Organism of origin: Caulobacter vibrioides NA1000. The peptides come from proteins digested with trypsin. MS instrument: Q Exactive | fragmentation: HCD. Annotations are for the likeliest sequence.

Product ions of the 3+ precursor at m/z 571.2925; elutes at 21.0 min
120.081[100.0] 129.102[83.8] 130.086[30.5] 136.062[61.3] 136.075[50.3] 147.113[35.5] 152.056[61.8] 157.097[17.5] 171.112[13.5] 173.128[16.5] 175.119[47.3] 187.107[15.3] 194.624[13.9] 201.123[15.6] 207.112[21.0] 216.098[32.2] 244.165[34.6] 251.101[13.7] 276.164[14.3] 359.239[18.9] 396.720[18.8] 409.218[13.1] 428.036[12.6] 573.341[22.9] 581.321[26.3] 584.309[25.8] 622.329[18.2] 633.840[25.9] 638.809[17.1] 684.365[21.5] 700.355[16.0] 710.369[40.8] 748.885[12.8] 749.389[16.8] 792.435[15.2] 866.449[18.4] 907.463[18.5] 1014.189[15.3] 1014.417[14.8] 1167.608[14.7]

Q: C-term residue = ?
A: K = lysine.

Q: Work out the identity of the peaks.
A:
ion	m/z
F immonium	120.081
y(1)-H2O	129.102
y(1)-NH3	130.086
Y immonium	136.075
y(1)	147.113
internal TV-CO	173.128
internal TV	201.123
b(2)	216.098
y(2)	244.165
y(7)++	396.720
y(10)++	584.309
y(11)++	633.840
y(12)++	684.365
y(13)++	748.885
y(13)++ isotope	749.389
y(7)	792.435
y(8)	907.463
y(10)	1167.608

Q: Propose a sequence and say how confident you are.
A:
1) TNETVFIDYRGTAPK (99%)

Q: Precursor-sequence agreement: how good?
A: Calculated m/z 571.2932 implies an error of -1.2 ppm.

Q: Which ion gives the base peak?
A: The signal at m/z 120.081 is annotated F immonium: the immonium ion of phenylalanine.